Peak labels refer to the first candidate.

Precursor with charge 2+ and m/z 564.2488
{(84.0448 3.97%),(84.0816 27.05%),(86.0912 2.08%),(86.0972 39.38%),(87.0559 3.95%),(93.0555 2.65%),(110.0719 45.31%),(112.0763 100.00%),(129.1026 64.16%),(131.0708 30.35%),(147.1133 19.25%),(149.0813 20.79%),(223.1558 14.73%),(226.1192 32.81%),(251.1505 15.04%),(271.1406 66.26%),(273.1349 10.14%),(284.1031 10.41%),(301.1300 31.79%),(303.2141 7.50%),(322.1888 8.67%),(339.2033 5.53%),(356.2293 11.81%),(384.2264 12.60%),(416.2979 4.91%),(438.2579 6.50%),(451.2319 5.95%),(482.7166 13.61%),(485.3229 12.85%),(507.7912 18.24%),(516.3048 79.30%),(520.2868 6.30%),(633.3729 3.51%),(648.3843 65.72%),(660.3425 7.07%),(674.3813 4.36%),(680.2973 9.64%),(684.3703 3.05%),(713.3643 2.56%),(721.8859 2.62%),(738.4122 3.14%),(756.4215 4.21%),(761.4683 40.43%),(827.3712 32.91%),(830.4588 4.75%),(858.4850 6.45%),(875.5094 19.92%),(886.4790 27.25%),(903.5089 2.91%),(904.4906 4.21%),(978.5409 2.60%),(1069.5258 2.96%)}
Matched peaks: 322.1888 is y2, 451.2319 is y3, 680.2973 is y5, 827.3712 is y6, 482.7166 is y7++, 301.1300 is b2, 273.1349 is a2, 84.0448 is E-H2O immonium, 87.0559 is N immonium, 110.0719 is H immonium
Interpretation: YHFNDEFR (0.98)
Modified residues: none; Chemical formula: C52H66N14O15; Monoisotopic mass: 1126.4832 Da; Mass error: -0.1 ppm; Bond coverage: 5 of 7

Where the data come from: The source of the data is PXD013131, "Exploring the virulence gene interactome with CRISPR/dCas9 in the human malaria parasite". The sample analysed here came from Plasmodium falciparum 3D7. Sample details: strain: 3D7. Protein cleavage by trypsin. Data were collected with HCD fragmentation on Q Exactive HF-X.